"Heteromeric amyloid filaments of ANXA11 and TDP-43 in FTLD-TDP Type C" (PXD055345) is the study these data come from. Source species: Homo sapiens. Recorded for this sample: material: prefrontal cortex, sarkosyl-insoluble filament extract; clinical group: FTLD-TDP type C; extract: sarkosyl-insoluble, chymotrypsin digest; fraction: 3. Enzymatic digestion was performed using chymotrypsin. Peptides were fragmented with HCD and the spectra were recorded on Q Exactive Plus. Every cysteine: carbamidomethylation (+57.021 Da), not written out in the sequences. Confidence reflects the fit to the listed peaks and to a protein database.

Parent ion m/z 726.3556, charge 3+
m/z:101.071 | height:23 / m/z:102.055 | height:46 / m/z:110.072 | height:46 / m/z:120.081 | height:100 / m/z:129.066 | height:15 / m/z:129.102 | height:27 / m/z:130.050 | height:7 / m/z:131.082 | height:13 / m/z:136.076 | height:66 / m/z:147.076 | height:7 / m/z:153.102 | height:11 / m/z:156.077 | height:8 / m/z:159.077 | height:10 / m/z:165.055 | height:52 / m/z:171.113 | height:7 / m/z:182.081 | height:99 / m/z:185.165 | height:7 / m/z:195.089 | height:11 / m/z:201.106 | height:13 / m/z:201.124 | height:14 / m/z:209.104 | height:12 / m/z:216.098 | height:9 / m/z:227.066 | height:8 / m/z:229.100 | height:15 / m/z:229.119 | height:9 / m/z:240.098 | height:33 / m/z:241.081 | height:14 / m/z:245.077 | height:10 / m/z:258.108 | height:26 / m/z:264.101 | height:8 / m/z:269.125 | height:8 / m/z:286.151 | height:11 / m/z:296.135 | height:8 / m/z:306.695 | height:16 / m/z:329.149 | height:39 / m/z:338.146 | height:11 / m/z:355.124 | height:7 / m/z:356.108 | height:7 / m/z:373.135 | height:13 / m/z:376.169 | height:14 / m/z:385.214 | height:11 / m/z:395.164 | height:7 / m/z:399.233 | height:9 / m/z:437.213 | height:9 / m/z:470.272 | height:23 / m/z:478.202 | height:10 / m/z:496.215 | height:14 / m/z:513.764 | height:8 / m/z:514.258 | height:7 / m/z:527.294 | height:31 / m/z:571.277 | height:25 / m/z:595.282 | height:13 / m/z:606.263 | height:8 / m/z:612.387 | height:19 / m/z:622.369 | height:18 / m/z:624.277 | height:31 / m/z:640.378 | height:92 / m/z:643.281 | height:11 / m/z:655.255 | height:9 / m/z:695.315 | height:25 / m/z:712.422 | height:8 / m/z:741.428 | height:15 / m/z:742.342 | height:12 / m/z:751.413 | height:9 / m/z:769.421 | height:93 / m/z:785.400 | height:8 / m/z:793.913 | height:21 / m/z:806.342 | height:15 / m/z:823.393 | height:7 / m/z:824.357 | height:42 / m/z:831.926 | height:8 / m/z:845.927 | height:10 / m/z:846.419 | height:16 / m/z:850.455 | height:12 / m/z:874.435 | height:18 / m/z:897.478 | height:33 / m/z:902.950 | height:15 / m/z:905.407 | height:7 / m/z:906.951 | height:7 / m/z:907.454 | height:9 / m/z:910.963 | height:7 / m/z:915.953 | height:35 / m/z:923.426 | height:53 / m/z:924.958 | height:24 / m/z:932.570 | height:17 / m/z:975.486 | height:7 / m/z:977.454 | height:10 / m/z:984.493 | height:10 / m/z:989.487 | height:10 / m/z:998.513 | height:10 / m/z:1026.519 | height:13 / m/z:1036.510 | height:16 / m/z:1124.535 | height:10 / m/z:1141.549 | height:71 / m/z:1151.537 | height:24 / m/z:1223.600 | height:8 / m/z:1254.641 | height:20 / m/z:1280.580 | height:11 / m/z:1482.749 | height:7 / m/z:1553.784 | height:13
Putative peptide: ERIAGLEQEDLVEAHGTFY
Assignment confidence: high, 99%
Matched intensity: 75%
Cleavages seen: 17 of 18
From protein: NAD-dependent protein deacetylase sirtuin-2 (SIRT2, Q8IXJ6)
Taxon: Homo sapiens
Measured neutral mass: 2176.045 Da
Marked peaks: 101.07 (imm(Q)), 102.06 (a1), 110.07 (imm(H)), 120.08 (imm(F)), 129.07 (internal-AG), 131.08 (internal-GT-CO), 136.08 (imm(Y)), 159.08 (internal-GT), 171.11 (internal-GL), 182.08 (y1), 195.09 (internal-HG), 201.12 (internal-DL-CO), 209.10 (internal-AH), 227.07 (internal-ED-H2O), 229.12 (internal-DL), 240.10 (internal-EQ-H2O), 245.08 (internal-ED), 258.11 (internal-EQ), 269.13 (b2-NH3), 286.15 (b2), 296.14 (internal-HGT), 329.15 (y2), 338.15 (internal-EAH), 355.12 (internal-QED-H2O), 373.14 (internal-QED), 385.21 (b7²⁺), 399.23 (b3), 437.21 (internal-VEAH), 470.27 (b4), 513.76 (b9²⁺), 527.29 (b5), 571.28 (b10²⁺), 606.26 (y5-H2O), 612.39 (a6), 622.37 (b6-H2O), 624.28 (y5), 640.38 (b6), 695.32 (y6), 741.43 (a7), 751.41 (b7-H2O), 769.42 (b7), 806.34 (y7-H2O), 824.36 (y7), 845.93 (b15²⁺), 874.44 (b16²⁺), 897.48 (b8), 915.95 (b17-H2O²⁺), 923.43 (y8), 924.96 (b17²⁺), 989.49 (b18-H2O²⁺), 1026.52 (b9), 1036.51 (y9), 1141.55 (b10), 1151.54 (y10), 1254.64 (b11), 1280.58 (y11), 1482.75 (b13), 1553.78 (b14)